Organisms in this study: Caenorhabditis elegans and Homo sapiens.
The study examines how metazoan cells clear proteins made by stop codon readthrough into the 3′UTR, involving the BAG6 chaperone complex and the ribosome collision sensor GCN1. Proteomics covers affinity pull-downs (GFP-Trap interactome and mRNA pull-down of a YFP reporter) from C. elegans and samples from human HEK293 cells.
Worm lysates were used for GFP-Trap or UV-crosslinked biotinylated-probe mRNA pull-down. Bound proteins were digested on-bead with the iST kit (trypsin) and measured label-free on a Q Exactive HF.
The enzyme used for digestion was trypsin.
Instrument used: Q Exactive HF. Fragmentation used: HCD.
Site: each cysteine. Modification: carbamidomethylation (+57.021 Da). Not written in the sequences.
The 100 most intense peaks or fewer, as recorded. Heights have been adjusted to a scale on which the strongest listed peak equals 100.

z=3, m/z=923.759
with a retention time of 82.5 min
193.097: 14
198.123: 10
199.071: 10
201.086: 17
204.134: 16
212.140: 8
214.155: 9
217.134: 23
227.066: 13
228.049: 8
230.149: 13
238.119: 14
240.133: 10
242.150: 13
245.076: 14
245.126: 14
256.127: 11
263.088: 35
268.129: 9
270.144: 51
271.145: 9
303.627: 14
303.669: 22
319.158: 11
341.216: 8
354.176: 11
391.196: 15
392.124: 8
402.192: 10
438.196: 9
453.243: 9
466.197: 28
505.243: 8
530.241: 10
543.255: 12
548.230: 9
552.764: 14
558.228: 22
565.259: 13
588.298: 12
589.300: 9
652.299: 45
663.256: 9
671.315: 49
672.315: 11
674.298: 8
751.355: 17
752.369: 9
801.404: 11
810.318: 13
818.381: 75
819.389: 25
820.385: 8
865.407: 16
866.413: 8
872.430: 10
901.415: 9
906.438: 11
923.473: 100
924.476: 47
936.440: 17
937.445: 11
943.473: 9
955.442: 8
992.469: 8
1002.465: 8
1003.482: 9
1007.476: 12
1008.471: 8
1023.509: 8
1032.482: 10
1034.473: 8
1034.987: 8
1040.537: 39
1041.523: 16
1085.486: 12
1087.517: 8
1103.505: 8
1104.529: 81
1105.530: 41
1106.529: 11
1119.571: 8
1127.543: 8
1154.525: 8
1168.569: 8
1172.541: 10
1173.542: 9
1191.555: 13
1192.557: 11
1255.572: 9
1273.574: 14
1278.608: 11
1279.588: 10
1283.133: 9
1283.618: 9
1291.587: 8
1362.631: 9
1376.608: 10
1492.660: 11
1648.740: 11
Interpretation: DASFHIFPSTSTAESSPAANVSVM[Oxidation]DGK
Confidence: 99%
Elemental formula: C118H181N31O44S; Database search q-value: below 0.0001; Protein match: Oxysterol-binding protein-related protein 6 (OSBPL6, Q9BZF3)
Peak annotations: internal AE 201.09, y2 204.13, internal FP-CO 217.13, internal SPA-H2O 238.12, internal PAA 240.13, internal FP 245.13, internal SPA 256.13, y3 319.16, internal PAAN 354.18, internal PAANV 453.24, y4 466.20, b10-H2O++ 543.26, y5-NH3 548.23, y11++ 552.76, b5 558.23, y5 565.26, y6-CH4SO 588.30, y6-CH4SO 13C 589.30, y6 652.30, b6 671.32, b6 13C 672.32, y7 751.36, y8-CH4SO 801.40, b7 818.38, b7 13C 819.39, b7 13C2 820.39, y8 865.41, y8 13C 866.41, y9 936.44, y9 13C 937.45, y10-CH4SO 943.47, b9 1002.47, y10 1007.48, y10 13C 1008.47, y11-CH4SO 1040.54, b10-H2O 1085.49, y11-NH3 1087.52, b10 1103.51, y11 1104.53, y11 13C 1105.53, y11 13C2 1106.53, b11-H2O 1172.54, b11-H2O 13C 1173.54, y12 1191.56, y12 13C 1192.56, b12-H2O 1273.57, y13 1278.61, b12 1291.59, b13 1362.63, y17-H2O 1648.74